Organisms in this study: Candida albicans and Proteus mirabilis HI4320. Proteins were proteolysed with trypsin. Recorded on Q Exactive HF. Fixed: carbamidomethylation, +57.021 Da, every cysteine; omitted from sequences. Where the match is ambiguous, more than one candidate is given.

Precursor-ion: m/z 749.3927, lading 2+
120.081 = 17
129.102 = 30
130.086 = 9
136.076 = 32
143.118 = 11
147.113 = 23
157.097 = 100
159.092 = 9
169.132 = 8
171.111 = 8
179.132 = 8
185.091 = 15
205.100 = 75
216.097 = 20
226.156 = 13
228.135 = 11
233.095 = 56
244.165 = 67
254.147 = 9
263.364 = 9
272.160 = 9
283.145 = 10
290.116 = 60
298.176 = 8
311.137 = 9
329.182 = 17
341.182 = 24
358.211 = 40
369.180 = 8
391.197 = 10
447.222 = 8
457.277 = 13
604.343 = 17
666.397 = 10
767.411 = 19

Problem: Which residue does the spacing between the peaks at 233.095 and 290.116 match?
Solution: The match is glycine (G): gap 57.021, residue mass 57.021.

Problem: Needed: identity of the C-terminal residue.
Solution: Residue: lysine (K).

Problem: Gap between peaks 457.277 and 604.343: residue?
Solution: The difference is 147.066, which corresponds to phenylalanine (F), residue mass 147.068.

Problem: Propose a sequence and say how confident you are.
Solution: TMGLTNLYFVNPK
How sure: 0.99
Next best: nothing close

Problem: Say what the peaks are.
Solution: imm. F = 120.08, y1-H2O = 129.10, y1-NH3 = 130.09, imm. Y = 136.08, int. GL-CO = 143.12, y1 = 147.11, int. GL = 171.11, a2 = 205.10, int. TN = 216.10, y2-H2O = 226.16, int. NL = 228.14, b2 = 233.10, y2 = 244.17, int. GLT = 272.16, int. YF-CO = 283.15, b3 = 290.12, int. YF = 311.14, int. LTN = 329.18, y3-NH3 = 341.18, y3 = 358.21, int. NLY = 391.20, y4 = 457.28, y5 = 604.34, y6 = 767.41

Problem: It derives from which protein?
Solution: tRNA (cytidine/uridine-2'-O-)-methyltransferase TrmJ (trmJ, B4EZV0, Proteus mirabilis), residues 27 to 39.

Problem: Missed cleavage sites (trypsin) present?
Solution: Missed sites: 0.

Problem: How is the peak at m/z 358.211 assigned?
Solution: The peak at m/z 358.211 is y3: the last 3 residues (NPK), charge 1+.